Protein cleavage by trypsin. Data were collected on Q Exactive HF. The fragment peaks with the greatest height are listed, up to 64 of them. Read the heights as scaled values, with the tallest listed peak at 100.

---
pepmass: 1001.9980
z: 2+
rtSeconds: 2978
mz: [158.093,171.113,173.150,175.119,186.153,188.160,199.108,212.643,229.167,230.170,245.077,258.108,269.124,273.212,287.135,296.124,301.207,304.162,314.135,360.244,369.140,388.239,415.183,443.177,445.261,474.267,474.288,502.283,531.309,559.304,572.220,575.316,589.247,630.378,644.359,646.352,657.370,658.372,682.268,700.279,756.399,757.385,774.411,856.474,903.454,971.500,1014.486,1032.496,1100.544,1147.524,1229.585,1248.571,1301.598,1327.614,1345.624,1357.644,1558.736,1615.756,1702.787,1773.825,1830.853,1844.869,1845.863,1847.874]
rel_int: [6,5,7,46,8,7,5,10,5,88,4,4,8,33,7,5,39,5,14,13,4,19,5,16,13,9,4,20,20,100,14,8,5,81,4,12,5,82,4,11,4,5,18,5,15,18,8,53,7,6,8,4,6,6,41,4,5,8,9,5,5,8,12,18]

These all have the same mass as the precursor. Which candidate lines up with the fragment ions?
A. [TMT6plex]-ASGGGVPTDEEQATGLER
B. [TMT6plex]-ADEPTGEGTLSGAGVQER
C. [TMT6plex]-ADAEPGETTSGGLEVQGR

Candidate A: [TMT6plex]-ASGGGVPTDEEQATGLER.

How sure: confident, 99%
Matched peaks: y1 = 175.119, y2 = 304.162, y4 = 474.267, y5 = 575.316, y6 = 646.352, y7 = 774.411, y8 = 903.454, y9 = 1032.496, y10 = 1147.524, y11 = 1248.571, y12 = 1345.624, y15 = 1558.736, y16 = 1615.756, y17 = 1702.787, b1 = 301.207, b2 = 388.239, b3 = 445.261, b4 = 502.283, b5 = 559.304, b6 = 658.372, b8 = 856.474, b9 = 971.500, b10 = 1100.544, b11 = 1229.585, b12 = 1357.644, y1-NH3 = 158.093, y2-NH3 = 287.135, y7-H2O = 756.399, y7-NH3 = 757.385, y9-H2O = 1014.486, y12-H2O = 1327.614, a1 = 273.212, a2 = 360.244, a4 = 474.288, a5 = 531.309, a6 = 630.378, internal GL = 171.113, internal PT = 199.108, internal DE = 245.077, internal EQ = 258.108, internal PTD-H2O = 296.124, internal PTD = 314.135, internal PTDE = 443.177, internal PTDEE = 572.220, internal PTDEEQ = 700.279, whole tag = 230.170